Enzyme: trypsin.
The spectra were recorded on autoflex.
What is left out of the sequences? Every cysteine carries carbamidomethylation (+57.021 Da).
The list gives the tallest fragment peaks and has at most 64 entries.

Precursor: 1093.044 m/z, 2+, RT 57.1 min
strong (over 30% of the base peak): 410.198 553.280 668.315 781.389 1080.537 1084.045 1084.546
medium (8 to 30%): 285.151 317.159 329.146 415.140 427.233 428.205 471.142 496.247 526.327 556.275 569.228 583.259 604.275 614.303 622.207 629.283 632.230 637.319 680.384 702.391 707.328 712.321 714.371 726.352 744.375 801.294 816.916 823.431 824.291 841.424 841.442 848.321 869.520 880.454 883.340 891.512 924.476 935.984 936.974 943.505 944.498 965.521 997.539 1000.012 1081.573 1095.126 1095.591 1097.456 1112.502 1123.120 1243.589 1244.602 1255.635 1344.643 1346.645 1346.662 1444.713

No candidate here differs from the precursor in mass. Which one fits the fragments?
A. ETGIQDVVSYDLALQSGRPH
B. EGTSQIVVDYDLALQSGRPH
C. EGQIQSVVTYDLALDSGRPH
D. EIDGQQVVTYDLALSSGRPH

C, EGQIQSVVTYDLALDSGRPH.

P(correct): 99%
Marked peaks: p-17(2+) = 1084.546; p-18(2+) = 1084.045; y5 = 553.280; y6 = 668.315; y7 = 781.389; b4-18 = 410.198; y10 = 1080.537; b9-18 = 924.476; y12 = 1344.643; b5 = 556.275; b8-18 = 823.431; b8 = 841.442; y18(2+) = 1000.012; y11 M+1 = 1244.602; y9 = 965.521; y17(2+) = 935.984; y11 = 1243.589